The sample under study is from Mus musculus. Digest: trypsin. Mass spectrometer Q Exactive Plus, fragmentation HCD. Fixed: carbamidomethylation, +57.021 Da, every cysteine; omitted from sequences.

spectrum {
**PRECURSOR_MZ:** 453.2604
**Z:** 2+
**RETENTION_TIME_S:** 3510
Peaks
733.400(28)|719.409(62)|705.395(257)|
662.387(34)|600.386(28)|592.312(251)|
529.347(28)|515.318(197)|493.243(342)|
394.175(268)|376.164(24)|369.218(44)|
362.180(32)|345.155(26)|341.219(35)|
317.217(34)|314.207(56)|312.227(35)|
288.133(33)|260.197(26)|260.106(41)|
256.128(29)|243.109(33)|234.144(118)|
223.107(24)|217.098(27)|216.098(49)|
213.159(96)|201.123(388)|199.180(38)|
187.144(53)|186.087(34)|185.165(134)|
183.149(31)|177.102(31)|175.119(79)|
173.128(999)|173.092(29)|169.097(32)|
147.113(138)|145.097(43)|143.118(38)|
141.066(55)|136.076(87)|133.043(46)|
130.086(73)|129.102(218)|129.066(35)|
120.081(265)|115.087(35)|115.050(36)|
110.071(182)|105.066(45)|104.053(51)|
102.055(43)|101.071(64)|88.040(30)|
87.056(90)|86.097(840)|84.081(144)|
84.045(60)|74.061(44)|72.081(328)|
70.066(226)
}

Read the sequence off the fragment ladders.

Precursor: m/z 453.2604; charge: 2+; neutral mass: 904.506 Da.

y ladder, starting at 19.018 for water plus a proton, read from the C-terminus:
y1 147.113: +128.095 = K
y2 234.144: +87.031 = S
y3 394.175: +160.031 = C(+57.02)
y4 493.243: +99.068 = V
y5 592.312: +99.069 = V
y6 705.395: +113.083 = L/I
Between the last y ion and the whole peptide (MH+): 200.12 = possibly L/I + S, or T + V

Stepping through the b ions from the N-terminus, beginning from a proton (1.007):
b2 201.123: +200.116 = possibly L/I + S, or T + V
b3 314.207: +113.084 = L/I

Reading, N- to C-terminus: (200.116 Da)LVVCSK (unresolved stretches are given as masses). Read L as L or I.

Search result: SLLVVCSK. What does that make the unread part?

Gap 200.116 -> SL (200.116)
Peptide mass: 904.505 Da (calculated).

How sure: high
Marked peaks: imm(V) 72.081; imm(K-NH3) 84.081; imm(L/I) 86.097; y1-H2O 129.102; y1-NH3 130.086; imm(C(cam)) 133.043; y1 147.113; a2 173.128; int. LV-CO 185.165; b2 201.123; int. LV 213.159; y2 234.144; int. VC 260.106; int. LVV 312.227; b3 314.207; y3-H2O 376.164; y3 394.175; y4 493.243; y5 592.312; y6 705.395
Further peaks fit a co-eluting peptide: GGAGFPTGLK, 2+, precursor 452.75. Ions: b2 115.050; b3 186.087; b4 243.109; y2 260.197; y3 317.217; y5 515.318; y6 662.387; y7 719.409